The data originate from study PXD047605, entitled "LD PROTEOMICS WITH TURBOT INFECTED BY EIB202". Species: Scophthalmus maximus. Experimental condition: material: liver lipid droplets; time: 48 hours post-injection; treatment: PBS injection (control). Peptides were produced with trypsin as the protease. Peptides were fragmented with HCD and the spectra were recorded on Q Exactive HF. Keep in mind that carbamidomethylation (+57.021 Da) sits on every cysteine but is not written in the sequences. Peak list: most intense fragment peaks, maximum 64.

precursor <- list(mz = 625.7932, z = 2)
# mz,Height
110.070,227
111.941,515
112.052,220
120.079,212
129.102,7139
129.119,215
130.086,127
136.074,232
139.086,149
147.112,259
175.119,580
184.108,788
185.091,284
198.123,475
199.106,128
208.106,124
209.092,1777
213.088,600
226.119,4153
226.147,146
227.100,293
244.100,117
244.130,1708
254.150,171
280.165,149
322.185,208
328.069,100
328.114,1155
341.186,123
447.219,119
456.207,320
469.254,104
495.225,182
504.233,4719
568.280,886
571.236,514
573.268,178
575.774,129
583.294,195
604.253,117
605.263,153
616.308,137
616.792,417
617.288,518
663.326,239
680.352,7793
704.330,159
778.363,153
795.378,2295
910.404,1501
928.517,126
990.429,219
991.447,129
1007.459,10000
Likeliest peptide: DKPDDPNFFR (secure)
PTMs: none
Formula: C56H79N15O18
Calculated monoisotopic mass: 1249.5728 Da
Explained intensity: 73%
Stretches of unproven order: none
Fragment assignments: 120.08 immonium F | 175.12 y1 | 185.09 int. PD-CO | 213.09 int. PD | 226.12 b2-H2O | 227.10 b2-NH3 | 244.13 b2 | 322.19 y2 | 328.11 int. PDD | 341.19 b3 | 456.21 b4 | 469.25 y3 | 495.23 y8-H2O^2 | 504.23 y8^2 | 568.28 y9^2 | 571.24 b5 | 583.29 y4 | 616.79 p-H2O^2 | 617.29 p-H2O^2+i | 663.33 y5-NH3 | 680.35 y5 | 795.38 y6 | 910.40 y7 | 990.43 y8-NH3 | 1007.46 y8